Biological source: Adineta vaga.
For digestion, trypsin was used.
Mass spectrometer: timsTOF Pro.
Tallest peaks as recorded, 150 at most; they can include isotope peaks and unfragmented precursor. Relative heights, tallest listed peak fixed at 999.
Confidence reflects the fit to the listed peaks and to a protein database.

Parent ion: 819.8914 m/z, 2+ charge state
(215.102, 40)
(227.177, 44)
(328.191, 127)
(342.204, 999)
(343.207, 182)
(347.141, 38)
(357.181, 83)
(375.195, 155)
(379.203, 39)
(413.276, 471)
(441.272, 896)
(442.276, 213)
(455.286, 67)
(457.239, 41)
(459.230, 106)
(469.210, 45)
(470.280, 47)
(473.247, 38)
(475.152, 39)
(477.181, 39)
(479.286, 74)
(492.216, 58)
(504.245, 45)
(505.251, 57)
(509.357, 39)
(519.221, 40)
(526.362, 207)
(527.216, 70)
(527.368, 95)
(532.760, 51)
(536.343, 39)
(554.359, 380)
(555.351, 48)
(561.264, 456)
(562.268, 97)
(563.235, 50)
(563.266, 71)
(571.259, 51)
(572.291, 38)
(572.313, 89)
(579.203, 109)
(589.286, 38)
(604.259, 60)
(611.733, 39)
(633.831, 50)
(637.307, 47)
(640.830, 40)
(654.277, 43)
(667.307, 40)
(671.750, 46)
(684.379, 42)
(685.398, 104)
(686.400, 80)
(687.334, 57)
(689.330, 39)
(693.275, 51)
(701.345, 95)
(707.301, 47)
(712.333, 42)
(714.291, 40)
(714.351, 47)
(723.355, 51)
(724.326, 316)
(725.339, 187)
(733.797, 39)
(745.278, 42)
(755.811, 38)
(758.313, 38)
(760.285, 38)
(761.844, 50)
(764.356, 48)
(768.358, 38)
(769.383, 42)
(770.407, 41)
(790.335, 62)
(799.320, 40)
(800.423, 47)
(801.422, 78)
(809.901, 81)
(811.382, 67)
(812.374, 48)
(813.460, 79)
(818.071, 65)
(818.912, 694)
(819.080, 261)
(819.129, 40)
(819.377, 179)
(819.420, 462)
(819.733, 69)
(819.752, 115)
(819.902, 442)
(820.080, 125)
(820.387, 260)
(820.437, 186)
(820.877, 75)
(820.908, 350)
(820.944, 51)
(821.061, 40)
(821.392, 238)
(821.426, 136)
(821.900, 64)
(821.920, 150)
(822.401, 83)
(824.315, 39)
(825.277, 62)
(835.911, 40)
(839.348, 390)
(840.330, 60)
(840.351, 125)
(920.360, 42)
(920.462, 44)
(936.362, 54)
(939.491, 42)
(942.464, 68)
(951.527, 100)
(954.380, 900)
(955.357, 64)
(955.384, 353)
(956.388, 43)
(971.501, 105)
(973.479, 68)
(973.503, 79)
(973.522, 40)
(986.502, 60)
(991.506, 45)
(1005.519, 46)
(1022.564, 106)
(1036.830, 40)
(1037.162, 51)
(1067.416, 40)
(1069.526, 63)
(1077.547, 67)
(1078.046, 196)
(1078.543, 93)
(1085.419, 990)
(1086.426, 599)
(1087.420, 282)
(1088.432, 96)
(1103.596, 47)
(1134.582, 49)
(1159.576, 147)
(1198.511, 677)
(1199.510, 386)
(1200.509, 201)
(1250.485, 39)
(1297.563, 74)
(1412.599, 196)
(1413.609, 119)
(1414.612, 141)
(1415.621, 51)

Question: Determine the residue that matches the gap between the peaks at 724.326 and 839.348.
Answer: Here the gap is 115.022, a match for aspartate (D) with its residue mass of 115.027.

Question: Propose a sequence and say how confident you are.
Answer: LIDVIMDDYGENNK
How sure: secure

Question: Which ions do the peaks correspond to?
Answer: 215.102 [int DV] | 227.177 [b2] | 342.204 [b3] | 343.207 [b3+i] | 375.195 [y3] | 413.276 [a4] | 441.272 [b4] | 442.276 [b4+i] | 459.230 [int DVIM] | 504.245 [y4] | 526.362 [a5] | 527.368 [a5+i] | 536.343 [b5-H2O] | 554.359 [b5] | 561.264 [y5] | 562.268 [y5+i] | 685.398 [b6] | 686.400 [b6+i] | 707.301 [y6-NH3] | 724.326 [y6] | 800.423 [b7] | 811.382 [p-NH3²⁺] | 839.348 [y7] | 840.351 [y7+i] | 936.362 [y8-H2O] | 954.380 [y8] | 955.384 [y8+i] | 956.388 [y8+2i] | 1067.416 [y9-H2O] | 1085.419 [y9] | 1086.426 [y9+i] | 1087.420 [y9+2i] | 1088.432 [y9+3i] | 1198.511 [y10] | 1199.510 [y10+i] | 1200.509 [y10+2i] | 1297.563 [y11] | 1412.599 [y12] | 1413.609 [y12+i] | 1414.612 [y12+2i] | 1415.621 [y12+3i]